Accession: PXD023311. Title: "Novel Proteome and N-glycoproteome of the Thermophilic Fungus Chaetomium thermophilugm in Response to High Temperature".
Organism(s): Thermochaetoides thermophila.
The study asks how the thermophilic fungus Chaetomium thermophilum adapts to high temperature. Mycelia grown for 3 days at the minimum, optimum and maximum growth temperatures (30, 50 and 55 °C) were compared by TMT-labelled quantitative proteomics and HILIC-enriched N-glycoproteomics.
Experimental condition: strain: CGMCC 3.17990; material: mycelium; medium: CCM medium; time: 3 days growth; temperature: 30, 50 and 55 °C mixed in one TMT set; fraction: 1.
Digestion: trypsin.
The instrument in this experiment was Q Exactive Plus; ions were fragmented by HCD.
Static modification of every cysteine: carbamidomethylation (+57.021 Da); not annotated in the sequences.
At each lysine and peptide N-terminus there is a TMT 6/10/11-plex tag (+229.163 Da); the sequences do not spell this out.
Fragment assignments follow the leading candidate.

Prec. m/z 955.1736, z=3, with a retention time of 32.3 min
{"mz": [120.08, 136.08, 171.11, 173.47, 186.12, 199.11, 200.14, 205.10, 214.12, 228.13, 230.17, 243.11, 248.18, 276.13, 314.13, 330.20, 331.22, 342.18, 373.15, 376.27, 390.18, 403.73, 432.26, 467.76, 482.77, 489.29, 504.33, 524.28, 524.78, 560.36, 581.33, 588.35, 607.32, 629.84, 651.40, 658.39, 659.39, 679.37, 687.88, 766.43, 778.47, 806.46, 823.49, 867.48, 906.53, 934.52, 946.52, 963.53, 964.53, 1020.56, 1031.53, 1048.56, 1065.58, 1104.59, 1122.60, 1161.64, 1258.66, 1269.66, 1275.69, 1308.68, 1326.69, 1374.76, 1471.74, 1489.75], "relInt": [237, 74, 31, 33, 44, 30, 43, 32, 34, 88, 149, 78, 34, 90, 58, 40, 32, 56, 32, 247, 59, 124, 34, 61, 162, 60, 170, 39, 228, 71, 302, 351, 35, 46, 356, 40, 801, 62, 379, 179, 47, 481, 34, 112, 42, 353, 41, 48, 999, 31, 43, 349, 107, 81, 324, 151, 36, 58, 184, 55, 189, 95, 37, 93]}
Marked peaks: immonium F = 120.08, immonium Y = 136.08, internal VA = 171.11, internal NV-CO = 186.12, internal TP = 199.11, internal NL-CO = 200.14, internal GF = 205.10, internal NV = 214.12, internal NL = 228.13, tag ion = 230.17, internal QN = 243.11, internal FQ = 276.13, internal PTD = 314.13, b1 = 331.22, internal NLN = 342.18, y1 = 376.27, internal FQN = 390.18, b2 = 432.26, y6 2+ = 482.77, b3 = 489.29, y2 = 504.33, y7-H2O 2+ = 524.28, y7-NH3 2+ = 524.78, a4 = 560.36, b4 = 588.35, y3 = 651.40, b5 = 659.39, y4 = 766.43, a6 = 778.47, b6 = 806.46, y5 = 867.48, a7 = 906.53, b7 = 934.52, y6-H2O = 946.52, y6 = 964.53, a8 = 1020.56, b8-NH3 = 1031.53, b8 = 1048.56, y7 = 1065.58, y8-H2O = 1104.59, y8 = 1122.60, b9 = 1161.64, b10-NH3 = 1258.66, y9 = 1269.66, b10 = 1275.69, y10-H2O = 1308.68, y10 = 1326.69, b11 = 1374.76, y11-H2O = 1471.74, y11 = 1489.75
Best hit: TTGVAFQNLNVYGFGTPTDFQK, probability 99%
Mods: only the fixed ones; Molecular formula: C126[13C]8H201N29[15N]2O38; Theoretical neutral mass: 2862.4958 Da; Mass error: +1.1 ppm; Source protein: Putative ATP-binding cassette (ABC) transporter protein (CTHT_0046530, G0S9N5); Neutral mass: 2862.499 Da; Order taken from the database: none